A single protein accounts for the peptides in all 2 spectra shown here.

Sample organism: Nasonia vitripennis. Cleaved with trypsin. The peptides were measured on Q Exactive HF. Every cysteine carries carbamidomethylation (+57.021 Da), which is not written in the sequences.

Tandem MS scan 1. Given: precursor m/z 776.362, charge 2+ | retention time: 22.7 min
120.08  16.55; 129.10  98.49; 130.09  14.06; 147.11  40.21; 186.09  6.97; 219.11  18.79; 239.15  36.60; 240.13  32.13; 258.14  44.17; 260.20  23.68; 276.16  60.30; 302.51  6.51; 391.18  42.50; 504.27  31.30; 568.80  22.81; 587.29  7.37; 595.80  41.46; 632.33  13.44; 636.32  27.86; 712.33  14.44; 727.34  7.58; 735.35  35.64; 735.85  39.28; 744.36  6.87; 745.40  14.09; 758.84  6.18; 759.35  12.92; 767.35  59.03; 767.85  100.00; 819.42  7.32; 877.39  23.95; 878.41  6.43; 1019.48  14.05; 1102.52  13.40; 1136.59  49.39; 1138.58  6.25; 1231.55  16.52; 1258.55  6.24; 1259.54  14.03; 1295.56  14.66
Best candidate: QKEM[+15.9949]NCLQLDEK
Match probability: 0.99
Peak identities: 147.11 y1 | 276.16 y2 | 391.18 y3 | 504.27 y4 | 632.33 y5 | 745.40 y6 | 1019.48 y8 | 1295.56 y10 | 712.33 y11²⁺ | 129.10 y1-H2O | 130.09 y1-NH3 | 258.14 y2-H2O | 1102.52 y9-CH4SO | 239.15 b2-H2O | 240.13 b2-NH3 | 1258.55 b10-H2O | 1259.54 b10-NH3 | 744.36 precursor-CH4SO²⁺ | 767.35 precursor-H2O²⁺ | 767.85 precursor-NH3²⁺

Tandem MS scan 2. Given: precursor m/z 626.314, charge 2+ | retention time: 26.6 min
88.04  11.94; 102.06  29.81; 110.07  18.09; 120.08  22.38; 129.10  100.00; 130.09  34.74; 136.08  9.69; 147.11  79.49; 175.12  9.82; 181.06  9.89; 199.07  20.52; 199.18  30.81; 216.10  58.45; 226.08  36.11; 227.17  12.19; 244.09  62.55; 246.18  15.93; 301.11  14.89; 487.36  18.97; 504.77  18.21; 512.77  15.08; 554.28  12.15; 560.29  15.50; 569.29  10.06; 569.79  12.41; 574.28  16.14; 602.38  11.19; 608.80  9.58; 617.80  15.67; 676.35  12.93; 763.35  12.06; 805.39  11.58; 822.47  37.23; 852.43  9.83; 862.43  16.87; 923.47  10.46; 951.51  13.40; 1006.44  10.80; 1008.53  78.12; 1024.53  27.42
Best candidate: NEGEGYDKLVK
Match probability: 0.99
Peak identities: 147.11 y1 | 246.18 y2 | 487.36 y4 | 602.38 y5 | 822.47 y7 | 951.51 y8 | 1008.53 y9 | 504.77 y9²⁺ | 569.29 y10²⁺ | 244.09 b2 | 301.11 b3 | 1006.44 b9 | 129.10 y1-H2O | 130.09 y1-NH3 | 560.29 y10-H2O²⁺ | 226.08 b2-H2O | 216.10 a2 | 617.80 precursor-NH3²⁺ | 88.04 imm. D | 102.06 imm. E | 136.08 imm. Y | 569.79 y10²⁺ iso1

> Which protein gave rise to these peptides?
Uncharacterized protein (100120779, A0A7M7G992).

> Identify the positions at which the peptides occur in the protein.
QKEMNCLQLDEK (295-306), NEGEGYDKLVK (402-412).

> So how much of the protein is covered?
Out of 416 residues, 23; that is 6%.